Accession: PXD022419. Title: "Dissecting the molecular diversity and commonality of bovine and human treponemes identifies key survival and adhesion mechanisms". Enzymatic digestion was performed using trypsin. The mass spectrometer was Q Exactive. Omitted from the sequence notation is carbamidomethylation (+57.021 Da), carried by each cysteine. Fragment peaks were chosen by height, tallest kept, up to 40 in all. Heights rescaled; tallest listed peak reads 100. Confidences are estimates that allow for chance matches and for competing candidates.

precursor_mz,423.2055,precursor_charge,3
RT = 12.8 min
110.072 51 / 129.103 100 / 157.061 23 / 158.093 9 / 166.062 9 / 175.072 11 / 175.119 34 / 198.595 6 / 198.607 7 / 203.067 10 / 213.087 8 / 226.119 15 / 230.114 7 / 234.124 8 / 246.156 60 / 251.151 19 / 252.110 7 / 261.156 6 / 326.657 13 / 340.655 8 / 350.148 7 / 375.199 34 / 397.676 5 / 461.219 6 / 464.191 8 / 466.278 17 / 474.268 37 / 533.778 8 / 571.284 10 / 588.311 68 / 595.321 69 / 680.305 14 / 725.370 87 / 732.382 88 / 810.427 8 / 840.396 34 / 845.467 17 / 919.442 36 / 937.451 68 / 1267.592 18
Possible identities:
#1 SDKPDHNVEAR [0.99]
Chemical formula: C51H82N18O20 | Theoretical neutral mass: 1266.5953 Da | Matched intensity: 58% | Bonds covered: 9 of 10 | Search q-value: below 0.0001 | Protein: Penicillin-binding protein 2 (mrdA, A0A0B7GRU3) | Order not shown by the fragments: S1-D2
Fragment annotation:
- 175.119: y1
- 246.156: y2
- 375.199: y3
- 474.268: y4
- 588.311: y5
- 725.370: y6
- 840.396: y7
- 937.451: y8
- 203.067: b2
- 680.305: b6
- 340.655: b6^2
- 397.676: b7^2
- 158.093: y1-NH3
- 571.284: y5-NH3
- 919.442: y8-H2O
- 175.072: a2
- 213.087: PD internal
- 252.110: HN internal
- 350.148: PDH internal
- 464.191: PDHN internal
- 110.072: immonium H